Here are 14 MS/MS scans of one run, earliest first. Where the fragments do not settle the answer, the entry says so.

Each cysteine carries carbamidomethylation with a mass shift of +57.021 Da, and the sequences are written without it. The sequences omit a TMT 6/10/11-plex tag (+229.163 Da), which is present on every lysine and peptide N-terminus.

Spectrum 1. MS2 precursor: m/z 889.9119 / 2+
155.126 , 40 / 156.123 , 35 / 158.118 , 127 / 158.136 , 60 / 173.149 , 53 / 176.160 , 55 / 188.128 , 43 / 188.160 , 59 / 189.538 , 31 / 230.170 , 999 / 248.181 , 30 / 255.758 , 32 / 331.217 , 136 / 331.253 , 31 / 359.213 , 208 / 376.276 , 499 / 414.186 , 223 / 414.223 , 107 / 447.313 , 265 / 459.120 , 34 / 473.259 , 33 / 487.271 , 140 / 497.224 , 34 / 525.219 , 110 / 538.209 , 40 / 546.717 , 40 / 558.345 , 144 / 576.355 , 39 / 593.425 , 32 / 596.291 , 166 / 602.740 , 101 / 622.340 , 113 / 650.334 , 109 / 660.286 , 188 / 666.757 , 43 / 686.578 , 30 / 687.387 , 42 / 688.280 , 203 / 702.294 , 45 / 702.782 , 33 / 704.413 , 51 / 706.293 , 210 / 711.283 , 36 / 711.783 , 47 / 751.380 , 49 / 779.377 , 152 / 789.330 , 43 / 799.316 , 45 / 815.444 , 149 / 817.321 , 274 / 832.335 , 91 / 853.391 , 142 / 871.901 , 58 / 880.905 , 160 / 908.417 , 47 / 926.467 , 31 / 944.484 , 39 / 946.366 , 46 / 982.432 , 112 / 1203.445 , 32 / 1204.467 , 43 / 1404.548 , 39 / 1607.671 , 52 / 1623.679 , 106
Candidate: EQYEEEQEAK + a calcium ion in place of two protons (+37.947 Da) (site open)
Conf.: 0.90
Not ruled out: none
Fragment matches:
230.170 cleaved tag
376.276 y1
817.321 b4
447.313 y2
359.213 b1
880.905 p-H2O++
815.444 y5-H2O
558.345 y3-H2O
487.271 b2
331.217 a1
622.340 a3
650.334 b3
704.413 y4
946.366 b5
702.294 y9-NH3++
799.316 b4-H2O
789.330 a4
687.387 y4-NH3
576.355 y3
944.484 y6-H2O
459.120 internal-QYE[Cation:Ca]

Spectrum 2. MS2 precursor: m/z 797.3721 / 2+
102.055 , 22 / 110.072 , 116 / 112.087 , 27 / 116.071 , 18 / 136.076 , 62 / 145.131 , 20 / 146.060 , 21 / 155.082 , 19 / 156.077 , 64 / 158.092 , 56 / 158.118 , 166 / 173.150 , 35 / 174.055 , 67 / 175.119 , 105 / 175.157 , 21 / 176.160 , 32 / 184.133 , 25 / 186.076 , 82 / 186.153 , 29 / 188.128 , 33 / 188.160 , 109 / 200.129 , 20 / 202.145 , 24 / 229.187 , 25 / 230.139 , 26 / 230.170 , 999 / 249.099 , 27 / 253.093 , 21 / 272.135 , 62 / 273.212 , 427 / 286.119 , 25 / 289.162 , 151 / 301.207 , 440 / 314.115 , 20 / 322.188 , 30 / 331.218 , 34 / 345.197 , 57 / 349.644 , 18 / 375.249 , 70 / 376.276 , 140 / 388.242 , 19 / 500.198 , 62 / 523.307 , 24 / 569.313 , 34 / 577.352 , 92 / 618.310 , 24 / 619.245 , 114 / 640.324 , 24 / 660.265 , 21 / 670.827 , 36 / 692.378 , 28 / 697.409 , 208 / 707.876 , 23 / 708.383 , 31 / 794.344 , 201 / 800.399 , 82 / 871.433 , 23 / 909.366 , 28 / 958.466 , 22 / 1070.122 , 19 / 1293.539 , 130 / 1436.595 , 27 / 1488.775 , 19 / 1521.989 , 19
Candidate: APGTEDASW[Dioxidation]ENR
Conf.: 0.90
Not ruled out: none
Cleavages seen: 7 of 11
Source protein: Centrosomal protein of 68 kDa (Cep68, Q8C0D9)
Order not fixed by the main ion series: P2-E5, W9-E10
Fragment matches:
230.170 cleaved tag
301.207 b1
273.212 a1
794.344 y6
289.162 y2
1293.539 y11
619.245 y4-NH3
175.119 y1
800.399 b6
500.198 internal-PGTED
272.135 y2-NH3
158.092 y1-NH3
909.366 y7
112.087 Imm-R-NH3
871.433 b7
958.466 b8
102.055 Imm-E

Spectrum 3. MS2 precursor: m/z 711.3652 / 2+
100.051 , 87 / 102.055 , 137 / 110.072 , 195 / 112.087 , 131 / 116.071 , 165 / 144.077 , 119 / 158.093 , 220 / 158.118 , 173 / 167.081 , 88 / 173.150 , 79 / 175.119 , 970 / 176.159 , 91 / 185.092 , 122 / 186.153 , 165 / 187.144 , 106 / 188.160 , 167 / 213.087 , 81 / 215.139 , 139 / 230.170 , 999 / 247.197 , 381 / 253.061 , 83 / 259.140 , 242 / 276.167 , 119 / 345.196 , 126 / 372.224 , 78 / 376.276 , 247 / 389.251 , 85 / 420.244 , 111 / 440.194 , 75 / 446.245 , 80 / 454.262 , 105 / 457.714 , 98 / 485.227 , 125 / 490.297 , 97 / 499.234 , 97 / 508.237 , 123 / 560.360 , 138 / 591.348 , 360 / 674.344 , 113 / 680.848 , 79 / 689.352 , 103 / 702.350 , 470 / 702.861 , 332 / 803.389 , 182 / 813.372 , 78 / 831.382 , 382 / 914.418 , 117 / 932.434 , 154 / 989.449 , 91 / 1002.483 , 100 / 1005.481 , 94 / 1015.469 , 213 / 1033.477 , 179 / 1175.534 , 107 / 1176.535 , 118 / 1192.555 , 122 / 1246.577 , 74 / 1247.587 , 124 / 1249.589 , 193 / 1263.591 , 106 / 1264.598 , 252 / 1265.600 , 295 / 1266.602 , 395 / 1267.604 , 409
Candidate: DVEEM[Oxidation]T[Dehydrated]TLTR
Conf.: 0.40
Not ruled out: DVE[Dehydrated]EM[Oxidation]TTLTR [0.25]; DVEE[Dehydrated]M[Oxidation]TTLTR [0.25]
Source protein: Versican core protein (Vcan, Q62059)
Fragment matches (first sequence):
230.170 cleaved tag
175.119 y1
702.350 b4
831.382 b5-H2O
259.140 y2-NH3
158.093 y1-NH3
1015.469 b7-H2O
1033.477 b7
932.434 b6
102.055 Imm-E
112.087 Imm-R-NH3
345.196 b1
276.167 y2
914.418 b6-H2O
490.297 y4
1005.481 a7
389.251 y3
372.224 y3-NH3

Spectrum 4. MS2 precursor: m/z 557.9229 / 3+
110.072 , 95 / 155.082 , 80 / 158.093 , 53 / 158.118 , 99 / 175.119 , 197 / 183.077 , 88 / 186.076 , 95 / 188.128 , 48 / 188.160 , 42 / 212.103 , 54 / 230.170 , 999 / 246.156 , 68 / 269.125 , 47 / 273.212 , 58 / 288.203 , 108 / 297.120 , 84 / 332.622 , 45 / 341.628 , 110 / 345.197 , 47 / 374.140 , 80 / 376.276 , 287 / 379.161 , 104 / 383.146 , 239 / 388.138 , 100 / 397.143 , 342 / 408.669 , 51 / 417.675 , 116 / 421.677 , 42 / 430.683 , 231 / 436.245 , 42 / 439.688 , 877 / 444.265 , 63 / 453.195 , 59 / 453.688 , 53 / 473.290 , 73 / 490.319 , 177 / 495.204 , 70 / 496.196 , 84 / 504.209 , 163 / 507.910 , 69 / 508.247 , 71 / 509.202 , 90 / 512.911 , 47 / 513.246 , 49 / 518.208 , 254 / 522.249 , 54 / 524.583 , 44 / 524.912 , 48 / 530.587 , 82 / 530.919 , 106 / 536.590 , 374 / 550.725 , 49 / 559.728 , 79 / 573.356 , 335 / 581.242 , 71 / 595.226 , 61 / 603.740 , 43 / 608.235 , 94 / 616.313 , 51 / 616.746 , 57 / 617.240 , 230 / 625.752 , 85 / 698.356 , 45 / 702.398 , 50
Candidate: DEDRHDM[Oxidation]NK plus a potassium ion in place of a proton (+37.956 Da), site not determined
Conf.: 0.35
Not ruled out: none
Fragment matches:
230.170 cleaved tag
536.590 p-CH4SO+++
573.356 y3-CH4SO
376.276 y1
518.208 b6++
383.146 b1
490.319 y2
110.072 Imm-H
509.202 b6-H2O++
473.290 y2-NH3

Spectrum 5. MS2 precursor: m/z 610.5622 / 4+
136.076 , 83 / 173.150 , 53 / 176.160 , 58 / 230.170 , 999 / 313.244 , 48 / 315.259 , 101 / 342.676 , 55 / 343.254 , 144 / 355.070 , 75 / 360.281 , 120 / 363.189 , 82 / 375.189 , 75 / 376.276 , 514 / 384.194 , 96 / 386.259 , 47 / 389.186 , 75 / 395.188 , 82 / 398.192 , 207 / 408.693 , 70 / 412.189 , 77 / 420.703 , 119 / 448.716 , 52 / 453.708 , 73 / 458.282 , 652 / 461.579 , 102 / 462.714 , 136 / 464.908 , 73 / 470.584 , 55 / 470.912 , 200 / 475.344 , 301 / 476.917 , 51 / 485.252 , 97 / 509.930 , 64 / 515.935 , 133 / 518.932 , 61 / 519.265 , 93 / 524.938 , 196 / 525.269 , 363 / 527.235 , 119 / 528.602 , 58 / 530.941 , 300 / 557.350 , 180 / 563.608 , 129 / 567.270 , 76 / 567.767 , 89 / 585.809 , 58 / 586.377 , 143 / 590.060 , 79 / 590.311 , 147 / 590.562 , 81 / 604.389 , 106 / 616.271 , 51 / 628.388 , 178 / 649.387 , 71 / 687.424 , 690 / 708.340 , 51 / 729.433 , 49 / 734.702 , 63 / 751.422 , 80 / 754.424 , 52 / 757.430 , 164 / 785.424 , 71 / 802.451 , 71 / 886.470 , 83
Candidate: IDVAEEEKYDM[Oxidation]EVK + a calcium ion in place of two protons (+37.947 Da) (site open)
Conf.: 0.90
Not ruled out: none
Source protein: Troponin I, fast skeletal muscle (Tnni2, P13412)
Fragment matches:
230.170 cleaved tag
458.282 b2
376.276 y1
475.344 y2
557.350 b3
628.388 b4
757.430 b5
343.254 b1
315.259 a1
136.076 Imm-Y
886.470 b6
395.188 y4++
363.189 y4-CH4SO++
729.433 a5

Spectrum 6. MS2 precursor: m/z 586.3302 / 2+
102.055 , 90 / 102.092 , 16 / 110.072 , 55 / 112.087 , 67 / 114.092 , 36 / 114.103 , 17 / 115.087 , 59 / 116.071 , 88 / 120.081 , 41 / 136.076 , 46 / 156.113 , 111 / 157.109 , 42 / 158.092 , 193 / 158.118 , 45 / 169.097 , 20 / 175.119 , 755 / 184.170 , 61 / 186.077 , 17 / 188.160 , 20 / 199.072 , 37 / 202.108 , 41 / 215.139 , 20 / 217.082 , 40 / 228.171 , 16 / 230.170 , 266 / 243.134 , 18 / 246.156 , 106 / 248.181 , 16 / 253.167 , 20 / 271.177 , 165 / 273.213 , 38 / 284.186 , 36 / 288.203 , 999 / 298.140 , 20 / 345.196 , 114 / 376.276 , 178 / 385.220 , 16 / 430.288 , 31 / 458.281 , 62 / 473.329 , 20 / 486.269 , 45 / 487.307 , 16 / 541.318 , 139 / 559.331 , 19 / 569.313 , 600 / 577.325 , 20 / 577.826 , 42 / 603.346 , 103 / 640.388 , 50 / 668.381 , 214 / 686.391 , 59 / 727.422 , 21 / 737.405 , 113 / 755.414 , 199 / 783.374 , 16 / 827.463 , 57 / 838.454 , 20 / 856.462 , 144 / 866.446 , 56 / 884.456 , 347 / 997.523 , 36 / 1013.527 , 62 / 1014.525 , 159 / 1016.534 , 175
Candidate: DLE[Dehydrated]VSEIR
Conf.: 0.90
Not ruled out: none
Cleavages seen: 7 of 7
Source protein: Titin (Ttn, A2ASS6)
Order not fixed by the main ion series: none
Fragment matches:
288.203 y2
175.119 y1
569.313 b3
884.456 b6
230.170 cleaved tag
668.381 b4
755.414 b5
158.092 y1-NH3
271.177 y2-NH3
856.462 a6
541.318 a3
345.196 b1
737.405 b5-H2O
603.346 y5
102.055 Imm-E
112.087 Imm-R-NH3
458.281 b2
827.463 y7
866.446 b6-H2O
640.388 a4
486.269 y4-H2O
157.109 y1-H2O
217.082 internal-SE
199.072 internal-SE-H2O
430.288 a2
727.422 a5
215.139 internal-EI-CO
298.140 internal-E[Dehydrated]VS
577.325 p-H2O++
243.134 internal-EI

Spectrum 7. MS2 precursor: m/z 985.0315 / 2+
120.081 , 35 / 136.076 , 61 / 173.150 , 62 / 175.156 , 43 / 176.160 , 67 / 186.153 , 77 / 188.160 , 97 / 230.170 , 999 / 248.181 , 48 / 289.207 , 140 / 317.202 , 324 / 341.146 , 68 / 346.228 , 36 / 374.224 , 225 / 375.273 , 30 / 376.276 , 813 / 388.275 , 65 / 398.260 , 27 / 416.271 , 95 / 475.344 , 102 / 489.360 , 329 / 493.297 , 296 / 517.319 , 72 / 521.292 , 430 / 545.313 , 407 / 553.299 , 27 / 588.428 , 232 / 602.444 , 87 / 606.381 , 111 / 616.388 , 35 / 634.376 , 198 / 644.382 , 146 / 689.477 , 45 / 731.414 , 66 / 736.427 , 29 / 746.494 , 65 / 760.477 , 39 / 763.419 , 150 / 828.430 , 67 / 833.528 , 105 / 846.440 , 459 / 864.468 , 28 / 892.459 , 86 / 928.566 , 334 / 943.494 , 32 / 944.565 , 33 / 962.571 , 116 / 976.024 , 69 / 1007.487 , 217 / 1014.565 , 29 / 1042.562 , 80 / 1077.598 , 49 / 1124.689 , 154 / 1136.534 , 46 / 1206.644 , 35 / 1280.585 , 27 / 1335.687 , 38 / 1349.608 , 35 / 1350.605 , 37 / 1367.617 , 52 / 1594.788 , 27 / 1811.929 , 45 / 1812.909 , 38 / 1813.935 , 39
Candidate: SGFIEEDESGSILK
Conf.: 0.75
Not ruled out: none
Fragment matches:
230.170 cleaved tag
376.276 y1
521.292 b3
489.360 y2
317.202 b1
493.297 a3
374.224 b2
1007.487 b7
634.376 b4
763.419 b5
289.207 a1
962.571 y7
606.381 a4
833.528 y6
602.444 y3
892.459 b6
976.024 p-H2O++
746.494 y5
1367.617 b11
1077.598 y8
1136.534 b8
689.477 y4
1335.687 y10
1350.605 b11-H2O M+1
346.228 a2
1206.644 y9
120.081 Imm-F
1349.608 b11-H2O
944.565 y7-H2O
864.468 a6
1280.585 b10

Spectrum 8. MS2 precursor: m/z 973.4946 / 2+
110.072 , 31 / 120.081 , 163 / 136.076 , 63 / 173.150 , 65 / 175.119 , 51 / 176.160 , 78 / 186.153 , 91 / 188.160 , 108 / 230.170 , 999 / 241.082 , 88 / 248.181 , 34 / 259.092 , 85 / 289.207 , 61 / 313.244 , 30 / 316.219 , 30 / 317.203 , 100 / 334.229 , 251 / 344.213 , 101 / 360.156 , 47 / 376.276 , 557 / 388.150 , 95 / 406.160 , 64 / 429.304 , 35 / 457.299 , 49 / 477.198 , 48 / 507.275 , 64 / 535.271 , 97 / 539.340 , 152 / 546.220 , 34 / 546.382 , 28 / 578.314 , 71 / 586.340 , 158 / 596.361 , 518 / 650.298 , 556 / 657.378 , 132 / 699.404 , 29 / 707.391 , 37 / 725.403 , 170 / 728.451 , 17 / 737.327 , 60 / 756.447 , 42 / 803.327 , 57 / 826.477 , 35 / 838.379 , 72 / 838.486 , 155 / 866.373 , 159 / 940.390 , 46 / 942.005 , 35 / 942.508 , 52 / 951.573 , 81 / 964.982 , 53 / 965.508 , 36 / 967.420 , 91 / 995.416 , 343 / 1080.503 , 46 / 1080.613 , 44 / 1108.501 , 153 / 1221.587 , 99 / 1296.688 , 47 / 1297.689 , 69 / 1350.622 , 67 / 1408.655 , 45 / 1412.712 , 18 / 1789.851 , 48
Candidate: SW[Dioxidation]DSEEILEGYK
Conf.: 0.90
Not ruled out: none
Cleavages seen: 11 of 11
Source protein: Asparagine--tRNA ligase, cytoplasmic (Nars1, Q8BP47)
Order not fixed by the main ion series: none
Fragment matches:
230.170 cleaved tag
376.276 y1
650.298 b3
596.361 y3
995.416 b6
725.403 y4
866.373 b5
838.486 y5
1108.501 b7
539.340 y2
317.203 b1
1221.587 b8
535.271 b2
967.420 a6
241.082 internal-EE-H2O
259.092 internal-EE
951.573 y6
838.379 a5
1297.689 y9 M+1
1350.622 b9
507.275 a2
136.076 Imm-Y
289.207 a1
737.327 b4
964.982 p-NH3++
1296.688 y9
1080.503 a7
1080.613 y7
707.391 y4-H2O

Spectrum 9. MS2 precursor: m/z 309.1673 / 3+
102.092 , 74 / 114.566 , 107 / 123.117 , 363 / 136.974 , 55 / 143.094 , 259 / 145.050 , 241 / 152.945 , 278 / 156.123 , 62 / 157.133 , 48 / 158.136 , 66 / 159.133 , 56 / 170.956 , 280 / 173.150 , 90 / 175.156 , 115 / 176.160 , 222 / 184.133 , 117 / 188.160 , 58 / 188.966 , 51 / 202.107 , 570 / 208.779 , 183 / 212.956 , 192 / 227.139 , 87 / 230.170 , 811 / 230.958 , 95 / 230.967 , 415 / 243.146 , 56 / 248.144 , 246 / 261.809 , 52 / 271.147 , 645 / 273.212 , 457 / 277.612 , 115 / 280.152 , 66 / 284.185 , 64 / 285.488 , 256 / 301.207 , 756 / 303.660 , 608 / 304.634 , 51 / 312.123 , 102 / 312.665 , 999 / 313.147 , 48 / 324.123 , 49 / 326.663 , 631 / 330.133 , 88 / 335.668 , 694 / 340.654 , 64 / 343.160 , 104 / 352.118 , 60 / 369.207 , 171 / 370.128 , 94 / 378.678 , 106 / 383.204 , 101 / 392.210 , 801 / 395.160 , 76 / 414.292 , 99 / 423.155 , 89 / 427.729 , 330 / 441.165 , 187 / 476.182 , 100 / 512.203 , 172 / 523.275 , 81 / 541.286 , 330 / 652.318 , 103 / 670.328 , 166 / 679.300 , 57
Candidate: ALAELAA, carrying a calcium ion in place of two protons (+37.947 Da) at an undetermined site
Conf.: 0.40
Not ruled out: none
Fragment matches:
230.170 cleaved tag
301.207 b1
273.212 a1
441.165 y4
512.203 y5
652.318 b4
414.292 b2
423.155 y4-H2O

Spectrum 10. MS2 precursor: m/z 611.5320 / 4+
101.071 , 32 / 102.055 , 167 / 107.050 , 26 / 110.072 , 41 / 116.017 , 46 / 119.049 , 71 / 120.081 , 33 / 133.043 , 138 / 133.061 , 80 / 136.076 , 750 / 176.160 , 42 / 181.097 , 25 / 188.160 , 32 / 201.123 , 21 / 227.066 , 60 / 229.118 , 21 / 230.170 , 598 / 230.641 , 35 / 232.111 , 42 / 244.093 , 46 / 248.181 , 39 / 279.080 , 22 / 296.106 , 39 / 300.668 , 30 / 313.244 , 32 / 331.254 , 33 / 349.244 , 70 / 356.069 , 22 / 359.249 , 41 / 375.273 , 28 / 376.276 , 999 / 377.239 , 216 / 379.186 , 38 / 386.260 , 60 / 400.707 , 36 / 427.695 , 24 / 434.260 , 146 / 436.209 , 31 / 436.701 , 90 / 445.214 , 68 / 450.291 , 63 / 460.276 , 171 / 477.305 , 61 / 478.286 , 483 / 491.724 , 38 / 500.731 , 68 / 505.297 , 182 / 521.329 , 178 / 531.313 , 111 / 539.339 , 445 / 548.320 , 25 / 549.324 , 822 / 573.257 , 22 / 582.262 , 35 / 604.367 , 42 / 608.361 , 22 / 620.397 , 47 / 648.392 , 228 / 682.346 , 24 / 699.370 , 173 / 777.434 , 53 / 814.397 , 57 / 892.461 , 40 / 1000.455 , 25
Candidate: FTAVEDQYYCVDCYK with an aluminium ion in place of three protons (+23.958 Da); the site is not settled
Conf.: 0.90
Not ruled out: none
Source protein: Four and a half LIM domains protein 1 (Fhl1, P97447)
Fragment matches:
376.276 y1
549.324 b3
136.076 Imm-Y
230.170 cleaved tag
478.286 b2
539.339 y2
648.392 b4
377.239 b1
521.329 a3
699.370 y3
460.276 b2-H2O
102.055 Imm-E
133.043 Imm-C(cam)
531.313 b3-H2O
349.244 a1
450.291 a2
777.434 b5
620.397 a4
244.093 internal-DQ
359.249 y1-NH3
892.461 b6
120.081 Imm-F
101.071 Imm-Q
682.346 y3-NH3
201.123 internal-VE-CO
229.118 internal-VE

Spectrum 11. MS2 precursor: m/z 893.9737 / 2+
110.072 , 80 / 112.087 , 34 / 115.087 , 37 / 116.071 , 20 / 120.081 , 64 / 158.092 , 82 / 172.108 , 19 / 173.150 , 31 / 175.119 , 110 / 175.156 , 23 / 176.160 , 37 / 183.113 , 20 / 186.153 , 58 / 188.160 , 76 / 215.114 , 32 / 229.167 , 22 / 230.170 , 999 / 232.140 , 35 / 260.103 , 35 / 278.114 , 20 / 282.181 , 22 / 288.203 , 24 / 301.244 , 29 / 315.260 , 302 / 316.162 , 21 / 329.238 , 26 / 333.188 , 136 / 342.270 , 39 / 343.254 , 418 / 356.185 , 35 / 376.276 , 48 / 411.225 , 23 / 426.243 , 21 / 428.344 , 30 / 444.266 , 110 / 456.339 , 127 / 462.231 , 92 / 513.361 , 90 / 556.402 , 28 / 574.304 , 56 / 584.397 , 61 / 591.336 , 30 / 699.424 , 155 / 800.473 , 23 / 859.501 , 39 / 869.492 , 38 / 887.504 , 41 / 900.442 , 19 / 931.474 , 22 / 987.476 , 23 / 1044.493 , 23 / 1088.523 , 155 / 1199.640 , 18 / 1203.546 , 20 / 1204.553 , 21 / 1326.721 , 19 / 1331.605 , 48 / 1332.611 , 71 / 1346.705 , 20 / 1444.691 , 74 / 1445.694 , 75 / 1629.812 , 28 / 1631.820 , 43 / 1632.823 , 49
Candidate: ILGADTSVD[Dehydrated]LEETGR
Conf.: 0.75
Not ruled out: ILGADTSVDLE[Dehydrated]ETGR [0.10]
Source protein: ATP synthase F(1) complex subunit alpha, mitochondrial (Atp5f1a, Q03265)
Fragment matches (first sequence):
230.170 cleaved tag
343.254 b1
315.260 a1
699.424 b5
1088.523 y10
333.188 y3
456.339 b2
175.119 y1
462.231 y4
513.361 b3
158.092 y1-NH3
1445.694 y14 M+1
1444.691 y14
1332.611 y13 M+1
584.397 b4
1331.605 y13
887.504 b7
869.492 b7-H2O
232.140 y2
112.087 Imm-R-NH3
215.114 y2-NH3
428.344 a2
556.402 a4
987.476 y9
800.473 b6
316.162 y3-NH3
1204.553 y11 M+1
1203.546 y11
900.442 y8

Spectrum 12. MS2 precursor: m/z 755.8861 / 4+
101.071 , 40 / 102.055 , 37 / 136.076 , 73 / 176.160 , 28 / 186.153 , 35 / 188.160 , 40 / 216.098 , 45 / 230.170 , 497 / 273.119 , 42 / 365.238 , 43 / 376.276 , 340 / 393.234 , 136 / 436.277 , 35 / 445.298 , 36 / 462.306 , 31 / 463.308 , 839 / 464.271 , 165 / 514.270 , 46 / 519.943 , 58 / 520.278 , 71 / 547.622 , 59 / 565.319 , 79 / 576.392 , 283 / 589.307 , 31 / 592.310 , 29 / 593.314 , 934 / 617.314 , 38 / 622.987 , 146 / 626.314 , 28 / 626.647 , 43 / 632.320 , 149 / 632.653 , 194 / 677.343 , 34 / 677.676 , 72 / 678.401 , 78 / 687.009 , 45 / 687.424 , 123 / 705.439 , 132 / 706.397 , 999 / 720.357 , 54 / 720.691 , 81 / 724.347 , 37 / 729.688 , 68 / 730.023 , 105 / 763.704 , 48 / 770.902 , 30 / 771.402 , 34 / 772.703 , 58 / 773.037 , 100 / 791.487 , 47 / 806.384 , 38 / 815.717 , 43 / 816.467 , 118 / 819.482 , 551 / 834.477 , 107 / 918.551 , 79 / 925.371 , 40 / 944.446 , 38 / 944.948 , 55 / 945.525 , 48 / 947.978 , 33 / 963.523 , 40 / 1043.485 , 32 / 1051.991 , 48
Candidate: YAELLVSQGVVNQPEYEEEISK + a calcium ion in place of two protons (+37.947 Da) (site open)
Conf.: 0.90
Not ruled out: none
Source protein: 2-oxoglutarate dehydrogenase complex component E1 (Ogdh, Q60597)
Fragment matches:
706.397 b4
593.314 b3
463.308 y2
819.482 b5
230.170 cleaved tag
376.276 y1
576.392 y3
464.271 b2
393.234 b1
705.439 y4
687.424 y4-H2O
816.467 y5-H2O
834.477 y5
918.551 b6
565.319 a3
678.401 a4
136.076 Imm-Y
944.948 y14++ M+1
1051.991 y16++
791.487 a5
216.098 internal-SQ
365.238 a1
273.119 internal-SQG
101.071 Imm-Q
963.523 y6
944.446 y14++
102.055 Imm-E
445.298 y2-H2O
436.277 a2
1043.485 y16-NH3++

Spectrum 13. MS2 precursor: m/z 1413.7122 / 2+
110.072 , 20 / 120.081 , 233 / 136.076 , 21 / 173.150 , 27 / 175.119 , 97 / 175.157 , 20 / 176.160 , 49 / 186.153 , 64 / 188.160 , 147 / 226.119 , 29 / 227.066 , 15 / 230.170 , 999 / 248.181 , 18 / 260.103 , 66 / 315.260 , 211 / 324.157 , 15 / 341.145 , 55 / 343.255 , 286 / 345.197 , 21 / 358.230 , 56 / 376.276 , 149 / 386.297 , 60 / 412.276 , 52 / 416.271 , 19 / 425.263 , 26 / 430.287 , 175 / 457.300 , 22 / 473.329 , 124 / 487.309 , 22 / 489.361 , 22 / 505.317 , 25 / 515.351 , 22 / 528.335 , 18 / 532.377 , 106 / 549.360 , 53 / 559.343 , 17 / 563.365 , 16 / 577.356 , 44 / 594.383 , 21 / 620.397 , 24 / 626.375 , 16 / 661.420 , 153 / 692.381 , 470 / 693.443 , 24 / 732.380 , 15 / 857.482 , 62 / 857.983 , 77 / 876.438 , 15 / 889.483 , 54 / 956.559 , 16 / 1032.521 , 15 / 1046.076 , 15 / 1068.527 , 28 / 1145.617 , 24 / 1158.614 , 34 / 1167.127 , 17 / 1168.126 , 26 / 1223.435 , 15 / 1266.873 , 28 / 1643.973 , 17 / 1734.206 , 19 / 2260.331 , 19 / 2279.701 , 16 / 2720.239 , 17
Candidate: ISFDPQDTFESEFYLDEKR isolated at M+2
Conf.: 0.90
Not ruled out: none
Cleavages seen: 8 of 18
Order not fixed by the main ion series: P5-D7, T8-D16
Fragment matches:
230.170 cleaved tag
692.381 b4
343.255 b1
120.081 Imm-F
315.260 a1
430.287 b2
661.420 y3
532.377 y2
175.119 y1
341.145 internal-DPQ
549.360 a3
412.276 b2-H2O
577.356 b3
226.119 internal-PQ
487.309 internal-EK
515.351 y2-NH3
136.076 Imm-Y
559.343 b3-H2O
1032.521 b7

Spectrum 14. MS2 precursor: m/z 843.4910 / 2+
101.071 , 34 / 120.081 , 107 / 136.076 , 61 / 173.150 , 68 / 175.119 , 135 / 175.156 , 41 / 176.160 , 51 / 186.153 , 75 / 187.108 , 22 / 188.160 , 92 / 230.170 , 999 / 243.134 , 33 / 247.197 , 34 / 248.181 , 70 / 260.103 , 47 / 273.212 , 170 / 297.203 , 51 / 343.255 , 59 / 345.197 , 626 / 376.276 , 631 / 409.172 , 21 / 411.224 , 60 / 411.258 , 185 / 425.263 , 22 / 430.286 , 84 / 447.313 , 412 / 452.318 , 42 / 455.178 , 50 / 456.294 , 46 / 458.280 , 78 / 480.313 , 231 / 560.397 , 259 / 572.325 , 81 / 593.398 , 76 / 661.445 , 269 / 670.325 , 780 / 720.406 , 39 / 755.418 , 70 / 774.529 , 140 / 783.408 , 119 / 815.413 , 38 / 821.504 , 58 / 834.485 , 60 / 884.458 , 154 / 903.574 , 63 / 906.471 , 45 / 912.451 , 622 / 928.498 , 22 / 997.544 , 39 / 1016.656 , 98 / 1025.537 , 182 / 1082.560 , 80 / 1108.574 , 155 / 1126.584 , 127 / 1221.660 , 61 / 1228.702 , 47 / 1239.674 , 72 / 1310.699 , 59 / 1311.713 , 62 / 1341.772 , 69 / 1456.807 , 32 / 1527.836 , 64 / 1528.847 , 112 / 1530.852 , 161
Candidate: DIDD[Dehydrated]LELTLAK
Conf.: 0.45
Not ruled out: DID[Dehydrated]DLELTLAK [0.45]
Fragment matches (first sequence):
230.170 cleaved tag
670.325 b4
376.276 y1
345.197 b1
912.451 b6
447.313 y2
661.445 y4
560.397 y3
1025.537 b7
1108.574 b8-H2O
884.458 a6
774.529 y5
1126.584 b8
783.408 b5
1016.656 y7
430.286 a2
458.280 b2
1239.674 b9
755.418 a5
1341.772 y10
903.574 y6
1311.713 b10 M+1
1221.660 b9-H2O
834.485 p-H2O++
1310.699 b10
455.178 internal-DD[Dehydrated]LE
1228.702 y9
997.544 a7
243.134 internal-LE

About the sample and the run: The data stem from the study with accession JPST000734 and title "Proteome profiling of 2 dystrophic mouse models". The sample was prepared from Mus musculus. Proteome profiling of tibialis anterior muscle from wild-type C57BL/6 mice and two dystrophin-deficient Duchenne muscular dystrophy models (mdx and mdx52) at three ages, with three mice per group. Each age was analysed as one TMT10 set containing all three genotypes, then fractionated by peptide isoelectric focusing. Sample details: strain: C57BL/6 background; material: tibialis anterior muscle; health: mixed: healthy and Duchenne muscular dystrophy models; time: 80 weeks of age; multiplexed genotypes: wild type, mdx, mdx52 (3 mice each); fraction: IEF fraction 20. Protease: trypsin. For these measurements the instrument was Q Exactive and fragmentation was done by HCD.